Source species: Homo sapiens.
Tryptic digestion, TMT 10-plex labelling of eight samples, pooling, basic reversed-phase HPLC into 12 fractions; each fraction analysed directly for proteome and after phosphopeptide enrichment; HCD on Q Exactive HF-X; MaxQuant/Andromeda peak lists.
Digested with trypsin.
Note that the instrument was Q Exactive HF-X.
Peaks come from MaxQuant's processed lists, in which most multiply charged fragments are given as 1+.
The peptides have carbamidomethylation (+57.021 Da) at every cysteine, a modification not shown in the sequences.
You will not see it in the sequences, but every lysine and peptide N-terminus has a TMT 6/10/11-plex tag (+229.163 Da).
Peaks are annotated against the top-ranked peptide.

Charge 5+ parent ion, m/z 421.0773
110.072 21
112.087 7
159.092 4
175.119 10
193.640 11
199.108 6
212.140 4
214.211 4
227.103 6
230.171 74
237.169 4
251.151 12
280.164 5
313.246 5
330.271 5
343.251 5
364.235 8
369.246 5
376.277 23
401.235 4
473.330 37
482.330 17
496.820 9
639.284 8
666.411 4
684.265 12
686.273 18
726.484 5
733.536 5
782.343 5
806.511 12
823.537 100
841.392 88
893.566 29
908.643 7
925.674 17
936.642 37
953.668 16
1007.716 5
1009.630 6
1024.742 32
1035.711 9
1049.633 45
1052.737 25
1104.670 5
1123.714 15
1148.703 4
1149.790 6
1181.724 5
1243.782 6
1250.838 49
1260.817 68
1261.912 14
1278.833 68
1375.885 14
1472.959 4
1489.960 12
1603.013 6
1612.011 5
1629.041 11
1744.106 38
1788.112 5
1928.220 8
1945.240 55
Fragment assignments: 376.277 is y1 +K | 473.330 is y2 +P | 237.169 is y2++ | 726.484 is y4 +PR | 823.537 is y5 +P | 1049.633 is y7 +PE | 1148.703 is y8 +V | 1603.013 is y10 +PK | 193.640 is b1++ +R | 953.668 is b4 +LPK | 1052.737 is b5 +V | 1149.790 is b6 +P | 1278.833 is b7 +E | 1375.885 is b8 +P | 1629.041 is b10 +PR | 806.511 is y5-NH3 | 482.330 is b2-NH3 | 936.642 is b4-NH3 | 1035.711 is b5-NH3 | 1260.817 is b7-H2O | 1612.011 is b10-NH3 | 925.674 is a4 | 1024.742 is a5 | 1250.838 is a7 | 199.108 is int. PE-CO | 227.103 is int. PE | 112.087 is immonium R-NH3 | 230.171 is whole tag
Proposed sequence: RLPKVPEPPRPK [confident, 99%]
Modifications: only the fixed ones; Error: -0.1 ppm; Explained intensity: 61%; Measured neutral mass: 2100.350 Da; Residues whose order the peaks leave open: P3-K4, P9-R10